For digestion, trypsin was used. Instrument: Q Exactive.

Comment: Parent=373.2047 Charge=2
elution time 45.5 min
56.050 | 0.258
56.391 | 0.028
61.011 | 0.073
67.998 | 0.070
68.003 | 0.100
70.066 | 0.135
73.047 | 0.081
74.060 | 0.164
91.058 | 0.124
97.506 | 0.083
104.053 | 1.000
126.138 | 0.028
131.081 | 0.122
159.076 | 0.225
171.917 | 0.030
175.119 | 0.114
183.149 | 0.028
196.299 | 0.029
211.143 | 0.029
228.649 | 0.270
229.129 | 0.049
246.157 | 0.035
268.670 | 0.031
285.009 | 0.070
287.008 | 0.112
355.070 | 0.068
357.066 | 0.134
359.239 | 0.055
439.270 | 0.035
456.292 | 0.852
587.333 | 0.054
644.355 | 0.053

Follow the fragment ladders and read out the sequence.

The precursor's neutral mass is 744.395 Da, given m/z 373.2047 and charge 2+.

y series, C-terminal end first, starting from the mass of water plus a proton (19.018):
y1 175.119: +156.101 = R
y2 246.157: +71.038 = A
y3 359.239: +113.082 = L/I
y4 456.292: +97.053 = P
y5 587.333: +131.041 = M
y6 644.355: +57.022 = G
Beyond the last y ion, up to the whole peptide (MH+): 101.05 = T

The match is the peptide TGMPLAR. Its calculated mass is 744.395 Da. Note that the steps do not separate L from I.

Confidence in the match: 0.99
Assigned peaks:
175.119  y1
246.157  y2
359.239  y3
456.292  y4
228.649  y4++
587.333  y5
644.355  y6
159.076  b2
229.129  y2-NH3
439.270  y4-NH3
74.060  a1
131.081  a2
183.149  PL-CO internal
211.143  PL internal
70.066  immonium P
104.053  immonium M